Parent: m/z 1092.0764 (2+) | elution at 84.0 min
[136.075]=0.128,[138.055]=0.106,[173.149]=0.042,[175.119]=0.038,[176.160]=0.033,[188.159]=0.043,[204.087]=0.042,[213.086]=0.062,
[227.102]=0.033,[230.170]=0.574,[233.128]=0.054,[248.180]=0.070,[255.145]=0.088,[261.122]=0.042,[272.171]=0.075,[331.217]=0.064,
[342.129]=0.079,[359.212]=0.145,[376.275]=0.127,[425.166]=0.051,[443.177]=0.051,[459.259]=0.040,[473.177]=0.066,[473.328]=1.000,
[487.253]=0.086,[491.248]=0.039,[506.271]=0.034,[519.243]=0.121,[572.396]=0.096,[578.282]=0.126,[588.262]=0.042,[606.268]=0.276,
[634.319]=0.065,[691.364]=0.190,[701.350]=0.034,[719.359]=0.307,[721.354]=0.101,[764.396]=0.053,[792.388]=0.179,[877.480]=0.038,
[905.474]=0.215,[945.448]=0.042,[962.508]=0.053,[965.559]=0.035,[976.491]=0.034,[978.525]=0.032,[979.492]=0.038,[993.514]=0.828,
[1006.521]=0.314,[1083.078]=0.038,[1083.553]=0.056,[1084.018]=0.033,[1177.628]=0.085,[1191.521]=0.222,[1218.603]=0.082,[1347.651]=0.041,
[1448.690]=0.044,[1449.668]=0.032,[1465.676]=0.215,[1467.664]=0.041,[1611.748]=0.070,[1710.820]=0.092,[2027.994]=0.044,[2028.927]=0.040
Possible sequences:
  (+229.16)-PC(+57.02)FSALTPDETYVPK(+229.16)	secure, 99%
Modifications: a TMT 6/10/11-plex tag on the N-terminus, carbamidomethylation on C2 and a TMT 6/10/11-plex tag on K15
Elemental formula: C94[13C]8H157N19[15N]2O29S
Calculated monoisotopic mass: 2182.1386 Da
Precursor mass error: -0.2 ppm
Bonds covered: 12 of 14
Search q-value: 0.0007
Protein match: Albumin (ALB, P02769)
Residues: 509-523
Observed mass: 2182.138 Da
Peaks accounted for: 136.08 [Imm-Y]; 230.17 [tag ion]; 342.13 [int. PDE]; 376.28 [y1]; 443.18 [int. TPDE]; 459.26 [a2]; 473.33 [y2]; 487.25 [b2]; 572.40 [y3]; 634.32 [b3]; 721.35 [b4]; 764.40 [a5]; 792.39 [b5]; 877.48 [a6]; 905.47 [b6]; 978.53 [a7]; 1006.52 [b7]; 1083.08 [precursor-H2O 2+]; 1083.55 [precursor-NH3 2+]; 1177.63 [y8]; 1218.60 [b9]; 1347.65 [b10]; 1448.69 [b11]; 1611.75 [b12]; 1710.82 [b13]

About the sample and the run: The biological source of the sample is Bos taurus. Recorded for this sample: material: serum; time: 12-24 h after calving; mixed groups: retained placenta and physiologic puerperium samples plus pooled internal standard. Digest: trypsin. Acquired on Q Exactive.